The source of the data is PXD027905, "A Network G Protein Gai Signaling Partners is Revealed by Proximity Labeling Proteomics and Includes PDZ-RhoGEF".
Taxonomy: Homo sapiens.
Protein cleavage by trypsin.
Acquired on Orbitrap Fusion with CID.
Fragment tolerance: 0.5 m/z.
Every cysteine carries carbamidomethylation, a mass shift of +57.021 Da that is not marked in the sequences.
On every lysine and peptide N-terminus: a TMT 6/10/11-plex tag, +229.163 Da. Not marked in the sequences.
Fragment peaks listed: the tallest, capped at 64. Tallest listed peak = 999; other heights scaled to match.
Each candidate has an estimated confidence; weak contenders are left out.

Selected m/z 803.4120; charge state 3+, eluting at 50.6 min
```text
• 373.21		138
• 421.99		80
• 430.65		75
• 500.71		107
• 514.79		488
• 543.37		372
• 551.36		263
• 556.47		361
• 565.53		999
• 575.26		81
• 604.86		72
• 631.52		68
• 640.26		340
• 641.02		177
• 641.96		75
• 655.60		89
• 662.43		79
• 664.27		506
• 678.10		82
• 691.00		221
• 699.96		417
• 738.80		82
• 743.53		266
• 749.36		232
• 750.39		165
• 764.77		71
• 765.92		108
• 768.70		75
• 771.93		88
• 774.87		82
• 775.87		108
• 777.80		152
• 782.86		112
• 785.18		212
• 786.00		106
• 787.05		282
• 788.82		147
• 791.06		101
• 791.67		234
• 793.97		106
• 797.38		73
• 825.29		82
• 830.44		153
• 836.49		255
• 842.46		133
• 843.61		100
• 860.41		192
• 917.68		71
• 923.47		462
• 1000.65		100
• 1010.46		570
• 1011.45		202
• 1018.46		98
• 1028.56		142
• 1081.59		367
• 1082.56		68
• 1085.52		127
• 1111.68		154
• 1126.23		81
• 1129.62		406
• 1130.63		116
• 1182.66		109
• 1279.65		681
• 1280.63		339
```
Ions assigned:
y3	373.21
b6(2+)	430.65
b8(2+)	514.79
b9(2+)	565.53
y5	575.26
y13-H2O(2+)	631.52
y13(2+)	640.26
b11-H2O(2+)	655.60
y6	662.43
b11(2+)	664.27
y14(2+) or b12-H2O(2+)	691.00
b12(2+)	699.96
b13(2+)	743.53
y7	749.36
y16-H2O(2+)	765.92
y16(2+)	774.87
b14(2+)	787.05
prec-H2O(3+)	797.38
b15(2+)	830.44
y8	836.49
b6-H2O	842.46
b6	860.41
b17(2+)	917.68
y9	923.47
y10	1010.46
y10 M+1	1011.45
b19(2+)	1018.46
b8	1028.56
y11	1081.59
y11 M+1	1082.56
b9-H2O	1111.68
b9	1129.62
b9 M+1	1130.63
y12	1182.66
y13	1279.65
y13 M+1	1280.63
Best candidate: RSNVSSPATPTASSSSSTTPTR, very high, 99%
Modified residues: only the fixed ones | Monoisotopic mass: 2407.2142 Da | Error: -0.0 ppm | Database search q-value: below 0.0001 | From protein: TP53-binding protein 1 (TP53BP1, Q12888) | Taxon: Homo sapiens | Residues whose order the peaks leave open: R1-S6, P7-A8, P20-R22